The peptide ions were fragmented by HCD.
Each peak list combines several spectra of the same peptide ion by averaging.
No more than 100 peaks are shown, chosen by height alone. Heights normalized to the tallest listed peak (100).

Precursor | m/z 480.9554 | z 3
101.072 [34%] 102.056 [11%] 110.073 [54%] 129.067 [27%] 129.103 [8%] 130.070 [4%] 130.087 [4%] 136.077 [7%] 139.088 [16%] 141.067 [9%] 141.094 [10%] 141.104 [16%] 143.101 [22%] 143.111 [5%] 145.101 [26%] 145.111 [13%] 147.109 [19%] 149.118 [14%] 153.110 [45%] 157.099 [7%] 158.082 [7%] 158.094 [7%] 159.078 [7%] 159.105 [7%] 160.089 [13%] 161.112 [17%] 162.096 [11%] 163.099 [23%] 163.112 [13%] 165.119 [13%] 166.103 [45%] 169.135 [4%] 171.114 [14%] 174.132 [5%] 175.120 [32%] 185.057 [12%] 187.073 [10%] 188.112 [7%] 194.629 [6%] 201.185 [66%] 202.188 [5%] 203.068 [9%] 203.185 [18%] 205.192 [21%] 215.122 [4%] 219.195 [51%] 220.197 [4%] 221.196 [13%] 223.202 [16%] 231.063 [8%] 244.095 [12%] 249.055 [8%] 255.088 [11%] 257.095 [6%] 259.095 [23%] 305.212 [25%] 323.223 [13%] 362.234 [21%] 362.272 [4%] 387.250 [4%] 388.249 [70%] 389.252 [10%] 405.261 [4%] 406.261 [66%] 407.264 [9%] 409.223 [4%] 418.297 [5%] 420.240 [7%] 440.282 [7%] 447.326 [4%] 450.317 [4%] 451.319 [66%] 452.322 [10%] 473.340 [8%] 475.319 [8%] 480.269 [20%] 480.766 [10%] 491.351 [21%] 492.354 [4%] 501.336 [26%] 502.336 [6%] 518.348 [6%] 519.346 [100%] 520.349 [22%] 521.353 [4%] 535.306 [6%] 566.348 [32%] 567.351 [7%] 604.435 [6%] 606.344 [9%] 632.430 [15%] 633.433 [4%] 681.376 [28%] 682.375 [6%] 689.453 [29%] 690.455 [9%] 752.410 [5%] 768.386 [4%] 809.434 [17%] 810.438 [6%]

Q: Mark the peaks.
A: 244.10 (GAD internal); 305.21 (whole tag); 406.26 (b1); 407.26 (b1 M+1); 451.32 (y1); 452.32 (y1 M+1); 491.35 (a2); 492.35 (a2 M+1); 501.34 (b2-H2O); 502.34 (b2-H2O M+1); 519.35 (b2); 520.35 (b2 M+1); 521.35 (b2 M+2); 566.35 (y2); 567.35 (y2 M+1); 604.44 (a3); 632.43 (b3); 633.43 (b3 M+1); 681.38 (y3); 682.38 (y3 M+1); 689.45 (b4); 690.46 (b4 M+1); 752.41 (y4); 809.43 (y5); 810.44 (y5 M+1)

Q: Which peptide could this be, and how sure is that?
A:
1) [iTRAQ8plex]-TLLGADDK[iTRAQ8plex] (confidence 99%)

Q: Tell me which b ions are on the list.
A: b1, b2, b3 and b4.

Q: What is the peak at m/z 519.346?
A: The ion observed at m/z 519.346 is b2. It represents the first 2 residues (TL), charge 1+.

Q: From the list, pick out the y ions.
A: y1, y2, y3, y4 and y5.